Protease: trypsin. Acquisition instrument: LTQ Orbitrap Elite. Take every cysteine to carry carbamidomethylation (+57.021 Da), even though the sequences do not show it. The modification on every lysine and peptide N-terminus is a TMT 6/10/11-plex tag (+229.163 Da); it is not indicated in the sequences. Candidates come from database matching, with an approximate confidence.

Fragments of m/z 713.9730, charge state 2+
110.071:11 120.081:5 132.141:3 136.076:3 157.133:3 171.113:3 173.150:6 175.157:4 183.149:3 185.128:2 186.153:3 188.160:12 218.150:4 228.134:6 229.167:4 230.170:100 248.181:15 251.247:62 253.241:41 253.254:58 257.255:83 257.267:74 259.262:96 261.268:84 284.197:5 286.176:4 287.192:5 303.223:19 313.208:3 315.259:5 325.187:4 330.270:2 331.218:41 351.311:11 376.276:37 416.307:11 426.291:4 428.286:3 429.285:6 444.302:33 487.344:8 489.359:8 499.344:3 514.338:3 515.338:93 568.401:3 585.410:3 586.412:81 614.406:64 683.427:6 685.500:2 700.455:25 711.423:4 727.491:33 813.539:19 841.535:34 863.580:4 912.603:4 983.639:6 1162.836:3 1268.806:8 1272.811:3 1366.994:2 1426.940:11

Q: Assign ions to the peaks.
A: 376.276 -> y1, 489.359 -> y2, 586.412 -> y3, 700.455 -> y4, 813.539 -> y5, 912.603 -> y6, 983.639 -> y7, 331.218 -> b1, 444.302 -> b2, 515.338 -> b3, 614.406 -> b4, 727.491 -> b5, 841.535 -> b6, 568.401 -> y3-H2O, 683.427 -> y4-NH3, 426.291 -> b2-H2O, 303.223 -> a1, 416.307 -> a2, 487.344 -> a3, 1426.940 -> parent, 157.133 -> int. LA-CO, 171.113 -> int. AV, 185.128 -> int. LA, 228.134 -> int. LN, 284.197 -> int. LAV, 325.187 -> int. LNP, 230.170 -> cleaved tag

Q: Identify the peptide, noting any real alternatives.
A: TLAVLNPLK [firm]

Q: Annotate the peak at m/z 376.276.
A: m/z: 376.276 | Ion: y1 | Description: the last residue (K), charge 1+

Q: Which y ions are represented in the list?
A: y1, y2, y3, y4, y5, y6 and y7.